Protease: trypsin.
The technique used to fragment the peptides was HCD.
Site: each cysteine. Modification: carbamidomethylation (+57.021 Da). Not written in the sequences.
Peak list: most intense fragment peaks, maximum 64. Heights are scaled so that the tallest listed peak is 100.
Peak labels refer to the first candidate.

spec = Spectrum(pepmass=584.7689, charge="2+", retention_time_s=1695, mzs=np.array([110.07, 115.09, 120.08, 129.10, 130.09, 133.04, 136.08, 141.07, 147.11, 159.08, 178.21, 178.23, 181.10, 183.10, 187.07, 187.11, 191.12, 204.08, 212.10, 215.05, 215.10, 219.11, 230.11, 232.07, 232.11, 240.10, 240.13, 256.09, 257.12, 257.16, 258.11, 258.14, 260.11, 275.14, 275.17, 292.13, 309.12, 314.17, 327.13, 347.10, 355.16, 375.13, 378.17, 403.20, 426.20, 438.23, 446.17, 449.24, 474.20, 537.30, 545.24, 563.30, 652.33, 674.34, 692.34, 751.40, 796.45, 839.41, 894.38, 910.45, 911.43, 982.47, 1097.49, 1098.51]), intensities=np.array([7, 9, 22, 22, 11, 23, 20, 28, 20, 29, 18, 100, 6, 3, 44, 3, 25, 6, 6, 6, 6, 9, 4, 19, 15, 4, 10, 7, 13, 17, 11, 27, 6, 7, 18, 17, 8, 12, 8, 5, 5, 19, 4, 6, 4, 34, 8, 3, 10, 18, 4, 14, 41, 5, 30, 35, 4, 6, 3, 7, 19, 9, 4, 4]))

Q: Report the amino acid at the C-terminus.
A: Lysine, written K.

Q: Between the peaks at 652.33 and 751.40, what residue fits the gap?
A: The residue matching the gap of 99.07 is valine (V), residue mass 99.07.

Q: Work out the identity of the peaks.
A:
y1 147.11
y2 275.17
y3 438.23
y4 537.30
y5 652.33
y6 751.40
y7 911.43
y8 982.47
y9 1097.49
b2 187.07
b3 258.11
y1-H2O 129.10
y1-NH3 130.09
y2-H2O 257.16
y2-NH3 258.14
b3-H2O 240.10
a2 159.08
a3 230.11
VDV internal 314.17
DAC internal 347.10
CVD internal 375.13
DACV internal 446.17
CVDV internal 474.20
immonium C(cam) 133.04
immonium Y 136.08

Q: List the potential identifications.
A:
  ADACVDVYQK	0.99